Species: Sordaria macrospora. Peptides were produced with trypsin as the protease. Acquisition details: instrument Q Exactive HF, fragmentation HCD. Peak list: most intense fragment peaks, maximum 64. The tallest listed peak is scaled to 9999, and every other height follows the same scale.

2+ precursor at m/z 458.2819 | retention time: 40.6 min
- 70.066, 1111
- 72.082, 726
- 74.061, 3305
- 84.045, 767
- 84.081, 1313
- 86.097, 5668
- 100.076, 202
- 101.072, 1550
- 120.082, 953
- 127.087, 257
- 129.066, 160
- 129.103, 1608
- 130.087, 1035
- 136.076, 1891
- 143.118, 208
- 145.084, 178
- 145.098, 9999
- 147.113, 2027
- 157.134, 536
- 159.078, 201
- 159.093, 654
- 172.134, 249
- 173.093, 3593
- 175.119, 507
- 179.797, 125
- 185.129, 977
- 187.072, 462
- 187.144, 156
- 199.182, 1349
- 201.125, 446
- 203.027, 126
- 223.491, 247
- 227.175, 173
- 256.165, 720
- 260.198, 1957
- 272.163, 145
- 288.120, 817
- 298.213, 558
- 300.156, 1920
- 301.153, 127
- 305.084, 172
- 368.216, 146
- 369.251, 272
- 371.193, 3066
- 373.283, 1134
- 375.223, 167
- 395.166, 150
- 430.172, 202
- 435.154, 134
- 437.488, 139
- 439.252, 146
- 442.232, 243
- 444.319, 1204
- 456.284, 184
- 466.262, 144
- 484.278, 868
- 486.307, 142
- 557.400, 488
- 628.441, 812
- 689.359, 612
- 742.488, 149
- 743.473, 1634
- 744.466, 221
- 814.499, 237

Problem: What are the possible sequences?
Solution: TAN(deam)ALALLK (99%)

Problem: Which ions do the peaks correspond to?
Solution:
* 74.06 = a1
* 84.08 = imm. K-NH3
* 86.10 = imm. L/I
* 129.10 = y1-H2O
* 130.09 = y1-NH3
* 145.10 = a2
* 147.11 = y1
* 157.13 = AL-CO internal
* 159.08 = AN(deam)-CO internal
* 173.09 = b2
* 185.13 = AL internal
* 187.07 = AN(deam) internal
* 199.18 = LL-CO internal
* 227.18 = LL internal
* 256.17 = ALA internal
* 260.20 = y2
* 288.12 = b3
* 298.21 = LAL internal
* 300.16 = N(deam)AL internal
* 369.25 = ALAL internal
* 371.19 = AN(deam)AL internal
* 373.28 = y3
* 444.32 = y4
* 557.40 = y5
* 628.44 = y6
* 743.47 = y7
* 814.50 = y8

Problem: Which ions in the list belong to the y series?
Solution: y1, y2, y3, y4, y5, y6, y7 and y8.

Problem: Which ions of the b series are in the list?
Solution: b2 and b3.

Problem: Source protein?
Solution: Large ribosomal subunit protein uL4 C-terminal domain-containing protein (SMACR_02606, A0A8S9A057), residues 164 to 172.

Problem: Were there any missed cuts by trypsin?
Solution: No.